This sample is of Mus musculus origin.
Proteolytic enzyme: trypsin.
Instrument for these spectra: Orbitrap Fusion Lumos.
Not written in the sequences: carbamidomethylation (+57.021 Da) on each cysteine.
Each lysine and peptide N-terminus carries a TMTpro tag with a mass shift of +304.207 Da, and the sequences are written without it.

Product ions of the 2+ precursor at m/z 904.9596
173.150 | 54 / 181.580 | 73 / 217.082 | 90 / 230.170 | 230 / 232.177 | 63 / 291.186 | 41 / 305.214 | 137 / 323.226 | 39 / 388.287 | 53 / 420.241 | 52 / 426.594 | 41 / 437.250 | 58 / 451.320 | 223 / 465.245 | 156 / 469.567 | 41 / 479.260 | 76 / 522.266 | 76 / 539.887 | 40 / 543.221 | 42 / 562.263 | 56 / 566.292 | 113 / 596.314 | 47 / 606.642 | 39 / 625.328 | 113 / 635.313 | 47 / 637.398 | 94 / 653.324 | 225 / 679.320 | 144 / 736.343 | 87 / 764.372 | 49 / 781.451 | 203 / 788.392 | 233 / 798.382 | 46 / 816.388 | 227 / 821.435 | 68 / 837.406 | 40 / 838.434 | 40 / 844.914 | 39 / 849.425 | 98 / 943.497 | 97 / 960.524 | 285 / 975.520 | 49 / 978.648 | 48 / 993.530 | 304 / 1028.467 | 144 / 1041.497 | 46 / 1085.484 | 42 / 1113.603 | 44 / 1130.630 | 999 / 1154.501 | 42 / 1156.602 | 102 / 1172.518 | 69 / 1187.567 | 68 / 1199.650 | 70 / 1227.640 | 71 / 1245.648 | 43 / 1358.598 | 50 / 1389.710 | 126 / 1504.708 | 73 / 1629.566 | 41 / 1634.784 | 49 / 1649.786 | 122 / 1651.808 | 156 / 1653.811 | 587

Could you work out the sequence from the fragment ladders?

The precursor is at m/z 904.9596, its charge is 2+, and its neutral mass is 1807.905 Da.

y series from the C-terminal end, starting value H2O + H+ (19.018):
y1 451.320: +432.302 = K(+304.21)
y2 637.398: +186.078 = W
y4 781.451: +144.053 = a mass that would fit G + S
y6 993.530: +212.079 = a mass that would fit D + P
y7 1156.602: +163.072 = Y
MH+ minus the last y ion: 652.31 = a gap, left open

b series from the N-terminal end, starting value H+ (1.007):
b1 465.245: +464.238 = C(+57.02) with the terminal +304.21
b2 566.292: +101.047 = T
b3 653.324: +87.032 = S
b4 816.388: +163.064 = Y
b6 1028.467: +212.079 = a mass that would fit D + P
b7 1085.484: +57.017 = G
b8 1172.518: +87.034 = S
b9 1358.598: +186.080 = W
From the last b ion to the whole peptide (MH+ - H2O): 432.30 = K(+304.21)

That gives CTSY[212.079 Da]GSWK; these steps do not settle the rest.

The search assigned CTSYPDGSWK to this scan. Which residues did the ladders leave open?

212.079 Da is PD, whose residues add up to 212.080.
The whole peptide comes to 1807.906 Da, against 1807.905 measured.

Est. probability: 99%
Labelled peaks:
- 451.32: y1 +K
- 637.40: y2 +W
- 781.45: y4 +GS
- 993.53: y6 +PD
- 1156.60: y7 +Y
- 465.25: b1 +C
- 566.29: b2 +T
- 653.32: b3 +S
- 816.39: b4 +Y
- 1028.47: b6 +PD
- 1085.48: b7 +G
- 1172.52: b8 +S
- 1358.60: b9 +W
- 975.52: y6-H2O
- 635.31: b3-H2O
- 798.38: b4-H2O
- 1154.50: b8-H2O
- 437.25: a1
- 625.33: a3
- 788.39: a4
- 543.22: internal-PDGSW
- 305.21: whole tag